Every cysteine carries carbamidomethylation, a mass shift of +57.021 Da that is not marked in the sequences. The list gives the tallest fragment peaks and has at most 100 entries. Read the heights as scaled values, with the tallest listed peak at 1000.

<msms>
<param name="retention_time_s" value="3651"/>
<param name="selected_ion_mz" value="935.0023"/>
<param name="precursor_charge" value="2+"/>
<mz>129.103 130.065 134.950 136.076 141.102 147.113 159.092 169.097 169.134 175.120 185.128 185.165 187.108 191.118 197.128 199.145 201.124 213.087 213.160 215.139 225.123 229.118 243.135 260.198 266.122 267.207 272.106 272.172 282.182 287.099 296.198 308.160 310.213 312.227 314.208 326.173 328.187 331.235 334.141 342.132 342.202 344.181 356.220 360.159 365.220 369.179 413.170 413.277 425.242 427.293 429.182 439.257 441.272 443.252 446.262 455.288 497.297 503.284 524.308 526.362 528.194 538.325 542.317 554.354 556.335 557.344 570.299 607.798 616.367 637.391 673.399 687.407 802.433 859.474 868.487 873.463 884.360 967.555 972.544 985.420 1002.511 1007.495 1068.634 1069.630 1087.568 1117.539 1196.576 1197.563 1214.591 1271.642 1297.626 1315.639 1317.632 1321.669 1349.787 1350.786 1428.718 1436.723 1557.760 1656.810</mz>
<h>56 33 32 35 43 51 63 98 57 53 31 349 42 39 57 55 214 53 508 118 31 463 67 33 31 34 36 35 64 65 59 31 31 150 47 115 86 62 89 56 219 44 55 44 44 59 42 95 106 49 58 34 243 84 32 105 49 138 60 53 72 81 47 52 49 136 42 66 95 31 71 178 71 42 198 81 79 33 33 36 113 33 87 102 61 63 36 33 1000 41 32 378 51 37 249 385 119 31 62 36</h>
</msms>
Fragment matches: 1214.591 (y12), 213.160 (b2), 229.118 (int VE), 1315.639 (y13), 185.165 (a2), 441.272 (b4), 342.202 (int VEL), 201.124 (int VE-28), 687.407 (y7), 312.227 (b3), 503.284 (y5), 1428.718 (y14), 215.139 (int LT), 326.173 (int ELT-18), 1002.511 (y10), 413.277 (a4), 616.367 (y6), 328.187 (int VVE), 443.252 (int VELT), 873.463 (y9), 528.194 (int PDEAD), 802.433 (y8), 243.135 (int EL), 607.798 (y12^2), 1117.539 (y11), 331.235 (y3), 1557.760 (y15), 197.128 (int LT-18), 129.103 (y1-18), 342.132 (int PDE), 199.145 (int VV), 213.087 (int PD), 526.362 (a5), 554.354 (b5), 147.113 (y1), 314.208 (y3-17), 344.181 (int ELT), 413.170 (int PDEA), 1196.576 (y12-18), 1197.563 (y12-17), 260.198 (y2), 1297.626 (y13-18), 446.262 (y4), 225.123 (int EL-18), 637.391 (b6-18), 185.128 (int AL)
Best candidate: LVVELTPDEADALGDALK
How sure: secure
Mods: none
Precursor mass error: +6.5 ppm
Matched intensity: 63%
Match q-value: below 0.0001
From protein: DUF3117 domain-containing protein (OGH68_24025, A0ABY6IB43)
Species: Streptomyces peucetius
Order taken from the database: L1-V2
Likely also present: AFDVNSFDLADGNLTIR (2+), giving 175.120 (y1), 334.141 (b3), 673.399 (y6), 972.544 (y9), 1087.568 (y10), 1321.669 (y12)

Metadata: The specimen is from Streptomyces peucetius subsp. caesius. enzyme=trypsin. Instrument = Q Exactive HF; fragmentation = HCD.